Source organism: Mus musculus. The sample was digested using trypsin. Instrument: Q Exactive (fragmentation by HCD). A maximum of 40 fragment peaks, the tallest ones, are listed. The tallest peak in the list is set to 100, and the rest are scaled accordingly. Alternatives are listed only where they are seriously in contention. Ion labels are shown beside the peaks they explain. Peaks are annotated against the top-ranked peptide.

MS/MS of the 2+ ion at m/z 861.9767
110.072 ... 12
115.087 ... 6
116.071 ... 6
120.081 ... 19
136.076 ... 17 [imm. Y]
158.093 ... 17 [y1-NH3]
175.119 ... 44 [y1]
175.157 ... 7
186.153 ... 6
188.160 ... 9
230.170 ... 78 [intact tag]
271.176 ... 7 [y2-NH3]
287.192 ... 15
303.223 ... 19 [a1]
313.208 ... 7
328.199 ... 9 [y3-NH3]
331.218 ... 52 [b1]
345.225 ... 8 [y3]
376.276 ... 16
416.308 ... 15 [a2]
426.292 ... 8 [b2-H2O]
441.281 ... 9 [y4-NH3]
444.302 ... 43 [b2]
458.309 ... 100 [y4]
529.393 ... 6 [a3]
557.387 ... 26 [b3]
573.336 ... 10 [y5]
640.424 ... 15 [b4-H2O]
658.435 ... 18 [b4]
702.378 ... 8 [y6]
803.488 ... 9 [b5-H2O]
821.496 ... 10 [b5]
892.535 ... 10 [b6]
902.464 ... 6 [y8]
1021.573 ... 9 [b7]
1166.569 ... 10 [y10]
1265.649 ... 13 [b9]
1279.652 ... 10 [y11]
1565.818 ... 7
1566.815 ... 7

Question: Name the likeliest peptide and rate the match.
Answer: [TMT6plex]-TILTYAEEDIGLR - 99%